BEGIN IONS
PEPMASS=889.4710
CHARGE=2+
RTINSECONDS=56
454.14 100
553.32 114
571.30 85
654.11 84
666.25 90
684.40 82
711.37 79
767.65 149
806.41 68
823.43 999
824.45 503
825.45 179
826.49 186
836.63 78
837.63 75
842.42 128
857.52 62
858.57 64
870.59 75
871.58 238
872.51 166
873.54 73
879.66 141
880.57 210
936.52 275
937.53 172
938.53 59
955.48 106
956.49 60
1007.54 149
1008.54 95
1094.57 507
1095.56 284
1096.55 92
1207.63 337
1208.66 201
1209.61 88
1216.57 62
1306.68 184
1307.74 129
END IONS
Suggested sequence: EDGAVVISALPHQVSGAK, probability 90%
Mods: none; Molecular formula: C77H128N22O26; Calculated monoisotopic mass: 1776.9370 Da; Precursor error: -5.4 ppm; Intensity explained: 75%; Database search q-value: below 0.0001; Precursor neutral mass: 1776.927 Da
Peaks accounted for:
- y8, 823.43
- y11, 1094.57
- y8+i, 824.45
- y12, 1207.63
- y11+i, 1095.56
- y9, 936.52
- p-H2O²⁺, 880.57
- y12+i, 1208.66
- y13, 1306.68
- y9+i, 937.53
- y10, 1007.54
- y16²⁺, 767.65
- y13+i, 1307.74
- b9, 842.42
- b6-H2O, 553.32
- b10, 955.48
- b5-H2O, 454.14
- y10+i, 1008.54
- b7-H2O, 666.25
- b6 or y6-H2O, 571.30
- y13²⁺, 654.11
- b7, 684.40
- y8-NH3, 806.41
- b10+i, 956.49

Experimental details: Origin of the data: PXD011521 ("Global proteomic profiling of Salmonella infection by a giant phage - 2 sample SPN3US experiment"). The peptides come from proteins digested with trypsin. Instrument for these spectra: LTQ Orbitrap Velos. Fragments were measured at unit resolution, so match them within 0.5 m/z.